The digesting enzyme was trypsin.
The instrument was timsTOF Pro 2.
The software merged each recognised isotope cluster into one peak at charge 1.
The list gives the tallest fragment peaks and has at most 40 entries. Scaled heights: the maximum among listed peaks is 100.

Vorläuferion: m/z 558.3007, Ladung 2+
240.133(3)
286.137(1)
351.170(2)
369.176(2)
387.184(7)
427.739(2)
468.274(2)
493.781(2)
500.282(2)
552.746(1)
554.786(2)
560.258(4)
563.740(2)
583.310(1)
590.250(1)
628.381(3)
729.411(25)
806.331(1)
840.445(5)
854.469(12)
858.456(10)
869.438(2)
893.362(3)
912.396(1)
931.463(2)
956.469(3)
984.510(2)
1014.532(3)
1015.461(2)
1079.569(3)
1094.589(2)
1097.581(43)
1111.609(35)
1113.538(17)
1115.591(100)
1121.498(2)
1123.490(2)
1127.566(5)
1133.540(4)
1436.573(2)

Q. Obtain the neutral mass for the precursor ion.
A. 1114.587 Da, where the mass equals 2 times (m/z − 1.00728).

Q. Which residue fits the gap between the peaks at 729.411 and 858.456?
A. It works out to 129.045, which fits glutamate (E) (residue mass 129.043).

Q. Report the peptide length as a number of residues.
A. It contains 9 residues.

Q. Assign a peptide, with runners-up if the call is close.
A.
1. EKEPEKLDK [very strong, 99%]

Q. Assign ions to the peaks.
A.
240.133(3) b_2-18
286.137(1) none
351.170(2) none
369.176(2) b_3-18
387.184(7) b_3
427.739(2) b_7(2+)
468.274(2) none
493.781(2) y_8(2+)
500.282(2) none
552.746(1) none
554.786(2) none
560.258(4) none
563.740(2) none
583.310(1) int. PEKLD
590.250(1) none
628.381(3) none
729.411(25) y_6
806.331(1) none
840.445(5) y_7-18
854.469(12) b_7
858.456(10) y_7
869.438(2) none
893.362(3) none
912.396(1) none
931.463(2) none
956.469(3) none
984.510(2) none
1014.532(3) none
1015.461(2) none
1079.569(3) none
1094.589(2) none
1097.581(43) none
1111.609(35) none
1113.538(17) none
1115.591(100) prec
1121.498(2) none
1123.490(2) none
1127.566(5) none
1133.540(4) none
1436.573(2) none